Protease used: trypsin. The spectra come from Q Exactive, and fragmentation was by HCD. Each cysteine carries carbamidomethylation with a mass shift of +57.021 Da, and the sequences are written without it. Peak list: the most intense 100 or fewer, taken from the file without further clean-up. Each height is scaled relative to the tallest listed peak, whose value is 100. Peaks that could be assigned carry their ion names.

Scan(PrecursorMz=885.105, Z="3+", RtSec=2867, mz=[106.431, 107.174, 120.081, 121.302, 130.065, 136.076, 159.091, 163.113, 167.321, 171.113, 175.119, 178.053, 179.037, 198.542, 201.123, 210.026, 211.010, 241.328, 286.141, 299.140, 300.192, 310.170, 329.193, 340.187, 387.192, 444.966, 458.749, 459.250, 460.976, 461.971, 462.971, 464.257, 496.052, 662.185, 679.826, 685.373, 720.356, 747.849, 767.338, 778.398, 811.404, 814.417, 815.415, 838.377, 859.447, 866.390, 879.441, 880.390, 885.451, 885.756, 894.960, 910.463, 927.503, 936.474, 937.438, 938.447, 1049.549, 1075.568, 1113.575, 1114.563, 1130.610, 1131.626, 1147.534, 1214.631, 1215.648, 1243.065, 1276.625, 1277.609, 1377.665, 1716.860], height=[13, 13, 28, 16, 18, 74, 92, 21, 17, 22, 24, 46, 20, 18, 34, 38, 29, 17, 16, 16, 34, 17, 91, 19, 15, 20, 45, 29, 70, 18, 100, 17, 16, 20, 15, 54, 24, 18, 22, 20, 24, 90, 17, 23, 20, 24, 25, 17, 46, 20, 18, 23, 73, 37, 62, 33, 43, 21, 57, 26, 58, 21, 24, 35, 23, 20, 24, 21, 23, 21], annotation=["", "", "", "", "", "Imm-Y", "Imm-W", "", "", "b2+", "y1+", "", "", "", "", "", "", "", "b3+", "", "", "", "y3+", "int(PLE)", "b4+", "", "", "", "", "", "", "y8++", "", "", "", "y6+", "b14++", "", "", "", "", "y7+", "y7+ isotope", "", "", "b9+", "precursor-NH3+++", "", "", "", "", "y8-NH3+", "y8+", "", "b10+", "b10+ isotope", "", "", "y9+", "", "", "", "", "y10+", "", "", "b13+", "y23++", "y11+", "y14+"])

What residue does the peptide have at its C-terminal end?
That is arginine (R).

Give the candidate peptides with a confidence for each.
VADTDGGHLAPLEYTWLENNKPGR [very strong, 99%]

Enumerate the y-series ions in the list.
y1, y3, y6, y7, y8, y9, y10, y11, y14 and y23.

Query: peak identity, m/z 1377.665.
That peak, m/z 1377.665, is y11+: the last 11 residues (YTWLENNKPGR), charge 1+.

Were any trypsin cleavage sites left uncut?
No site was missed.

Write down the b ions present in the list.
b2, b3, b4, b9, b10, b13 and b14.